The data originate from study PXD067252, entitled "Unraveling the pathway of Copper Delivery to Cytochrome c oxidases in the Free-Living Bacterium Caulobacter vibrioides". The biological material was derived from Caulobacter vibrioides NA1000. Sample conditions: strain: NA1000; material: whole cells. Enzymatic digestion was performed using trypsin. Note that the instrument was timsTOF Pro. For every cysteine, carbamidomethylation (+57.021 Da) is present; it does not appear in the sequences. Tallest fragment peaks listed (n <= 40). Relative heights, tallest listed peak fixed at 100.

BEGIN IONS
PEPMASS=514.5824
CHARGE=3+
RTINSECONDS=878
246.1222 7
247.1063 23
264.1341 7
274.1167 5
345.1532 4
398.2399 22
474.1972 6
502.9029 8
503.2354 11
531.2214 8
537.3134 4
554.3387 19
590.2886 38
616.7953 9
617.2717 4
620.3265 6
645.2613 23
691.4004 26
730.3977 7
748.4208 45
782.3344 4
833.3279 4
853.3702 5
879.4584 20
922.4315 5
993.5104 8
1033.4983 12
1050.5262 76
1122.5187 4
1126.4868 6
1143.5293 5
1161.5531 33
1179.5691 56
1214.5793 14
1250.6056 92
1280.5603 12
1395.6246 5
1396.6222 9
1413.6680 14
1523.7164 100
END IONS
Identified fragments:
y4+ 398.2399
y5+ 554.3387
y6+ 691.4004
y7+ 748.4208
y8+ 879.4584
y9+ 993.5104
y10+ 1050.5262
y11+ 1179.5691
y11++ 590.2886
y12+ 1250.6056
y13+ 1413.6680
b13+ 1395.6246
y5-NH3+ 537.3134
y10-NH3+ 1033.4983
y11-H2O+ 1161.5531
y12-H2O++ 616.7953
b2-H2O+ 274.1167
b3-H2O+ 345.1532
b4-H2O+ 474.1972
b5-H2O+ 531.2214
b6-H2O+ 645.2613
b8-H2O+ 833.3279
b10-H2O+ 1126.4868
b12-H2O+ 1280.5603
a2+ 264.1341
Best candidate: QYAEGNMGHRPGPK
Certainty: almost certain
Mods: none | Chemical formula: C65H100N22O20S | Theoretical neutral mass: 1540.7205 Da | Mass error: +3.2 ppm | Backbone bonds with an ion: 11 of 13 | From protein: Glutamine synthetase (glnA, A0A0H3C9D7) | Residues whose order the peaks leave open: P11-P13